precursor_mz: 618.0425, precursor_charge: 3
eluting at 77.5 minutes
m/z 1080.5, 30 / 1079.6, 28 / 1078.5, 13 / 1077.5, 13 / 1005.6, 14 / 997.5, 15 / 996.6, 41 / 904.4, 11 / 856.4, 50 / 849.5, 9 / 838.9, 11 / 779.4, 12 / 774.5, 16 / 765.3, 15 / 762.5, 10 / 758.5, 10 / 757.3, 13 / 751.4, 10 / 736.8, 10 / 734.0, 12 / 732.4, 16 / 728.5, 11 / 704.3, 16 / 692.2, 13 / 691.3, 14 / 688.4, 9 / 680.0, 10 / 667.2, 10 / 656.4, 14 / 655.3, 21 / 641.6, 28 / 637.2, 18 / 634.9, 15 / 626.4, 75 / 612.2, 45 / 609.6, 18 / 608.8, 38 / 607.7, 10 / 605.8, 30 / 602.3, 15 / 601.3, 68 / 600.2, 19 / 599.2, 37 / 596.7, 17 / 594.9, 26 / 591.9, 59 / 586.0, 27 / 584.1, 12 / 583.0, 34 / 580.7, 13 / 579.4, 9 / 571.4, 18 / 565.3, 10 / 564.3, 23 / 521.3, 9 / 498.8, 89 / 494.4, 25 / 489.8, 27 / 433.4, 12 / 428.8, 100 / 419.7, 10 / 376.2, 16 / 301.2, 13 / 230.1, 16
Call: SK[+229.1629]PIPIMPASPQK[+229.1629]
Estimated probability: 0.99
Modified residues: a TMT 6/10/11-plex tag on K2 and a TMT 6/10/11-plex tag on K13
Mass error: -0.1 ppm
Backbone bonds with an ion: 7 of 12
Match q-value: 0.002
Protein match: Dynamin-1-like protein (DNM1L, O00429)
Location: 607-619
Neutral mass: 1851.106 Da
Marked peaks: y3^2 301.2, y1 376.2, y6^2 428.8, b6^2 433.4, y7^2 494.4, b7^2 498.8, b9^2 583.0, y9^2 599.2, y3 601.3, y3 isotope 602.3, precursor-H2O^3 612.2, b10^2 626.4, b4 655.3, y4 688.4, y11^2 704.3, y6 856.4, b7 996.6, b7 isotope 997.5

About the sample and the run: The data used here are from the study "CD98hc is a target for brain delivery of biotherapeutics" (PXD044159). Taxon: Homo sapiens. The enzyme used for digestion was trypsin. Acquired on Orbitrap Fusion with CID. Low-resolution MS/MS; allow 0.5 m/z on fragment masses.